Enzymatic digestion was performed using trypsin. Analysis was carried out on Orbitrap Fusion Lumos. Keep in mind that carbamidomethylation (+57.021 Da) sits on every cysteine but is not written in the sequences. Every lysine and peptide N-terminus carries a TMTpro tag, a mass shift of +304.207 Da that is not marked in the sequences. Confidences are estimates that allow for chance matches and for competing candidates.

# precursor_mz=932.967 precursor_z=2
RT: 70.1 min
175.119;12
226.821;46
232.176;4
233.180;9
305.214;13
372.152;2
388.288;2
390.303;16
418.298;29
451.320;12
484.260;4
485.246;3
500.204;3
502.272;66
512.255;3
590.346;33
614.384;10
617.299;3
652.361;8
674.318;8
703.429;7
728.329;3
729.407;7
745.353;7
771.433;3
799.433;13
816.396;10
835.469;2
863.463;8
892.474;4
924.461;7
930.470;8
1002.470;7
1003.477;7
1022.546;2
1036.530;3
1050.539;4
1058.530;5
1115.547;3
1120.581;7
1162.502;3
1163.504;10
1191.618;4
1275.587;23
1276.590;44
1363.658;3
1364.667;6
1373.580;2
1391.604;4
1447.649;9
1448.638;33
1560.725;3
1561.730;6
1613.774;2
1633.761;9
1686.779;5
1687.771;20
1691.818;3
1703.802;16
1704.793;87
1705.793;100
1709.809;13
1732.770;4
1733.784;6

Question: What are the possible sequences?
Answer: IGDLCWAAGDQQAR
Assignment confidence: 99%

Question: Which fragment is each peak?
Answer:
y1	175.119
intact tag	305.214
int DQQ	372.152
a1	390.303
b1	418.298
y4-H2O	484.260
y4-NH3	485.246
y4	502.272
b3	590.346
y5	617.299
y6	674.318
b4	703.429
y7-NH3	728.329
y7	745.353
y8	816.396
a5	835.469
b5	863.463
precursor-NH3 2+	924.461
y9	1002.470
y9 isotope	1003.477
b7	1120.581
y10	1162.502
b8	1191.618
y11	1275.587
b10	1363.658
y12-NH3	1373.580
y13	1447.649

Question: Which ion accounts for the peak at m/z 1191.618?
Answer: That peak, m/z 1191.618, is b8: the first 8 residues (IGDLCWAA), charge 1+.

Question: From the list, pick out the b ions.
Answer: b1, b3, b4, b5, b7, b8 and b10.

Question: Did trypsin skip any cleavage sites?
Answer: Zero.